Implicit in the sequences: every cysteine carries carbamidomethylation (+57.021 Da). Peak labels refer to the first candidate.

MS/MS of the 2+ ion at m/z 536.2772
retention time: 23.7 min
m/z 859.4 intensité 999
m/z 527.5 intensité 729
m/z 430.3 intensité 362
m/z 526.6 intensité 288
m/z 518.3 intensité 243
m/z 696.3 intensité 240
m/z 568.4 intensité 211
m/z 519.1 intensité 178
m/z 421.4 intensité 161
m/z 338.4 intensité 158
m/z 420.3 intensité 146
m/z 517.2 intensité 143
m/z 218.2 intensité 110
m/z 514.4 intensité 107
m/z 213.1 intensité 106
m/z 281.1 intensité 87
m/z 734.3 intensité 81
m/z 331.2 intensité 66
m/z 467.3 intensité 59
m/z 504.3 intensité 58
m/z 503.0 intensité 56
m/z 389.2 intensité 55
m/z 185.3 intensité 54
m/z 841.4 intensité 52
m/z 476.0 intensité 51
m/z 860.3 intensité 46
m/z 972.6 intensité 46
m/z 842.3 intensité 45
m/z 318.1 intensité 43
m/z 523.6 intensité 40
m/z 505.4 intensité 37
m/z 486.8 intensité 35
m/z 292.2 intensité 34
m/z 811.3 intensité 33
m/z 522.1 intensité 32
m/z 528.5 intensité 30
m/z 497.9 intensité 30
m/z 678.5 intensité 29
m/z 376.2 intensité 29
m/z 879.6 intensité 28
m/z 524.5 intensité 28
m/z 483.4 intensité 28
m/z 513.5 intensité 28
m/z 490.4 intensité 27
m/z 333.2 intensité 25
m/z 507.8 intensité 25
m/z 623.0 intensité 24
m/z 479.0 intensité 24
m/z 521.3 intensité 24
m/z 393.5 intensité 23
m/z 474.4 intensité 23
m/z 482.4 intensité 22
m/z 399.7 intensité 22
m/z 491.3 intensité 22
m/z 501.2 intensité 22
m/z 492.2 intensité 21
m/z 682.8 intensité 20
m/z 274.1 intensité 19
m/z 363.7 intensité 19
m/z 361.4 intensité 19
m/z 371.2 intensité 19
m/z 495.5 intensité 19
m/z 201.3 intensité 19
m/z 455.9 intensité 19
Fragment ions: 338.4 is y(2), 467.3 is y(3), 568.4 is y(4), 696.3 is y(5), 859.4 is y(6), 430.3 is y(6)^2+, 972.6 is y(7), 213.1 is b(2), 376.2 is b(3), 504.3 is b(4), 734.3 is b(6), 678.5 is y(5)-H2O, 841.4 is y(6)-H2O, 421.4 is y(6)-H2O^2+, 879.6 is b(7)-H2O, 185.3 is a(2), 527.5 is parent-H2O^2+, 860.3 is y(6) isotope
Hits:
1) VLYQTEYR 0.99
Elemental formula: C49H74N12O15 | Theoretical neutral mass: 1070.5397 Da | Error: +0.2 ppm | Cleavages seen: 6 of 7 | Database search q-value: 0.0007 | Cleavage: one end was not made by the enzyme | Residues whose order the peaks leave open: Y7-R8

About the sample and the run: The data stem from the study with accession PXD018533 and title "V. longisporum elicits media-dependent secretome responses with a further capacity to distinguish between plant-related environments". Material from Verticillium longisporum was analysed. The sample: strain: Vl43; material: culture supernatant (exoproteome); medium: simulated xylem medium; time: 4 days in test medium after 4 days pre-culture. The protease used was trypsin. MS instrument: LTQ Orbitrap Velos | fragmentation: CID. Fragments were measured at unit resolution, so match them within 0.5 m/z.